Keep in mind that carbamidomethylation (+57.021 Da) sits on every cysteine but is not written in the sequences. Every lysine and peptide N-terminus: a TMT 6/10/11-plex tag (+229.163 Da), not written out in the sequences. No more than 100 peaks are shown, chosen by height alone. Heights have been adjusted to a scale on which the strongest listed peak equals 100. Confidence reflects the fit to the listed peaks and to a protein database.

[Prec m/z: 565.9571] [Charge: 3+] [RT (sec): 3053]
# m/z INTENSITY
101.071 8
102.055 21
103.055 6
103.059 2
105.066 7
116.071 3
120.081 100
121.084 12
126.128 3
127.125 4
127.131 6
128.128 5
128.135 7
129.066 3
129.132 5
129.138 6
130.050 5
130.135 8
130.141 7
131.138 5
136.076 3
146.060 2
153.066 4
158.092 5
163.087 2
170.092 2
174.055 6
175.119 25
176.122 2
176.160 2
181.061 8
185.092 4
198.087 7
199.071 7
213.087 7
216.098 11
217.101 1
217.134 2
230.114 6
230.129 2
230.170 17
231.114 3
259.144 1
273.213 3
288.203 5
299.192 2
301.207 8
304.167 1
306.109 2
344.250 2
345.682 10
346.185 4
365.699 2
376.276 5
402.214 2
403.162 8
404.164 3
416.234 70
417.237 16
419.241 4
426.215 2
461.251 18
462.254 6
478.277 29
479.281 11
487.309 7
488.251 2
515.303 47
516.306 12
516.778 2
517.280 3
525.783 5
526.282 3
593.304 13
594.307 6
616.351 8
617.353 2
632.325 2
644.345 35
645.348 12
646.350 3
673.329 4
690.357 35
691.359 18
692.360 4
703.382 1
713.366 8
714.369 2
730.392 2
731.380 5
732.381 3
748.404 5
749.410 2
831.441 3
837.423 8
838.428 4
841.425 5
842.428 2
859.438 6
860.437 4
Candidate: ADVESQFPDW[Trp->Kynurenin]IR [fairly confident]
PTMs: oxidation to kynurenine on W10
Molecular formula: C73[13C]4H115N18[15N]O24
Precursor mass error: +1.6 ppm
Explained intensity: 86%
Bond coverage: 11 of 11
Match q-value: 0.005
Protein match: SUN domain-containing protein 2 (Sun2, Q8BJS4)
Position in protein: 465-476
Species: Mus musculus
Neutral mass: 1694.849 Da
Order not shown by the fragments: none
What each peak is: 101.071 -> Q immonium, 102.055 -> E immonium, 103.059 -> E immonium M+1, 120.081 -> F immonium, 121.084 -> F immonium M+1, 126.128 -> reporter, 127.125 -> reporter, 127.131 -> reporter, 128.128 -> reporter, 128.135 -> reporter, 129.132 -> reporter, 129.138 -> reporter, 130.135 -> reporter, 130.141 -> reporter, 131.138 -> reporter, 158.092 -> y(1)-17, 175.119 -> y(1), 176.122 -> y(1) M+1, 185.092 -> internal PD-28, 198.087 -> internal SQ-18, 213.087 -> internal PD, 216.098 -> internal SQ, 217.101 -> internal SQ M+1, 230.170 -> cleaved tag, 273.213 -> a(1), 288.203 -> y(2), 301.207 -> b(1), 304.167 -> internal W[Trp->Kynurenin]I, 306.109 -> internal DW[Trp->Kynurenin], 345.682 -> y(5)^2, 346.185 -> y(5)^2 M+1, 403.162 -> internal PDW[Trp->Kynurenin], 404.164 -> internal PDW[Trp->Kynurenin] M+1, 416.234 -> b(2), 417.237 -> b(2) M+1, 461.251 -> y(3)-17, 462.254 -> y(3)-17 M+1, 478.277 -> y(3), 479.281 -> y(3) M+1, 487.309 -> a(3), 515.303 -> b(3), 516.306 -> b(3) M+1, 593.304 -> y(4), 594.307 -> y(4) M+1, 616.351 -> a(4), 617.353 -> a(4) M+1, 644.345 -> b(4), 645.348 -> b(4) M+1, 646.350 -> b(4) M+2, 673.329 -> y(5)-17, 690.357 -> y(5), 691.359 -> y(5) M+1, 692.360 -> y(5) M+2, 703.382 -> a(5), 713.366 -> b(5)-18, 714.369 -> b(5)-18 M+1, 731.380 -> b(5), 732.381 -> b(5) M+1, 831.441 -> a(6), 837.423 -> y(6), 838.428 -> y(6) M+1, 841.425 -> b(6)-18, 842.428 -> b(6)-18 M+1, 859.438 -> b(6), 860.437 -> b(6) M+1

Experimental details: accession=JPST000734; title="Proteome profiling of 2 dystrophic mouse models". Organism of origin: Mus musculus. The sample: strain: C57BL/6 background; material: tibialis anterior muscle; health: mixed: healthy and Duchenne muscular dystrophy models; time: 80 weeks of age; multiplexed genotypes: wild type, mdx, mdx52 (3 mice each); fraction: IEF fraction 14. Digestion: trypsin. Instrument: Q Exactive (fragmentation by HCD).